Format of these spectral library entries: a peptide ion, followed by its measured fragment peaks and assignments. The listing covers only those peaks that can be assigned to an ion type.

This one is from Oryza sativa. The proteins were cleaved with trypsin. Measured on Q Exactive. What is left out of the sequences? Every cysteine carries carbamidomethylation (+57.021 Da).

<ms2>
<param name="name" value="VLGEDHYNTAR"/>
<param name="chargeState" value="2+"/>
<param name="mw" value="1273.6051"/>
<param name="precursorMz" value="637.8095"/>
<productMz>110.072 175.119 185.165 187.071 213.160 253.094 270.181 381.188 438.701 461.248 531.734 579.267 588.277 624.310 628.801 761.372 859.365 876.386 1062.456 1175.536</productMz>
<intensity>26 32 100 7 38 7 9 33 23 23 74 7 61 42 8 53 5 10 76 6</intensity>
<label>"imm. H" "y1" "a2" "GE internal" "b2" "DH internal" "b3" "y6²⁺" "y7²⁺" "y4" "y9²⁺" "y10-H2O²⁺" "y10²⁺" "y5" "precursor-H2O²⁺" "y6" "y7-NH3" "y7" "y9" "y10"</label>
</ms2>
Confidence in the match: secure